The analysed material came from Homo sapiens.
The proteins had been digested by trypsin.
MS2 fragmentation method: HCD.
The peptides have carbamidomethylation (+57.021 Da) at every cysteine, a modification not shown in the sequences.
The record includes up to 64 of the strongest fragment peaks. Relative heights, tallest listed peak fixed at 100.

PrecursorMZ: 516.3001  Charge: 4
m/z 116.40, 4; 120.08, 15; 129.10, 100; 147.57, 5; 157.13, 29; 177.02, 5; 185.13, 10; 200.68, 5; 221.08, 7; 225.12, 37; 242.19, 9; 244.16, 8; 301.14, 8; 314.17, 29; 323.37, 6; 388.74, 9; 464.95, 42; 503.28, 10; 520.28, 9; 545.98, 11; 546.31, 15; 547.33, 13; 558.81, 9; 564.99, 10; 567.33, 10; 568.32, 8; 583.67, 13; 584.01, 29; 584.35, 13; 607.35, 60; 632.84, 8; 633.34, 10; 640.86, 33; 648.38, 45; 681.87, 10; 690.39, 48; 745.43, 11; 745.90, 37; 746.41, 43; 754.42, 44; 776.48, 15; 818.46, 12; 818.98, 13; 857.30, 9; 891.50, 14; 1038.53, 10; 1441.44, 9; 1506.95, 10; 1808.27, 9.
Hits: {"[+42.0106]-SIALKQVFNKDKTFRPK": 0.99}
PTMs: acetylation on the N-terminus; Elemental formula: C95H156N26O25; Theoretical neutral mass: 2061.1735 Da; Mass error: -1.1 ppm; Intensity explained: 75%; Bonds covered: 12 of 16; From protein: MOB kinase activator 3B (MOB3B, Q86TA1); Protein's organism: Homo sapiens; Stretches of unproven order: S1-I2, N9-K10, F14-R15, P16-K17
What each peak is: [(129.10, "y1-H2O"), (607.35, "y15+++"), (690.39, "y11++"), (648.38, "y5"), (754.42, "y12++"), (746.41, "y12-NH3++ 13C"), (745.90, "y12-NH3++"), (225.12, "b2-H2O"), (640.86, "y10++"), (157.13, "int. IA-CO"), (314.17, "b3"), (776.48, "y6"), (120.08, "imm(F)"), (546.31, "y13+++ 13C"), (891.50, "y7"), (583.67, "y14+++"), (547.33, "y4"), (818.46, "y13++"), (745.43, "y12-H2O++"), (545.98, "y13+++"), (681.87, "y11-NH3++"), (567.33, "y9++"), (503.28, "y12+++"), (185.13, "int. IA"), (242.19, "int. LK"), (388.74, "y6++"), (558.81, "y9-NH3++"), (244.16, "y2")]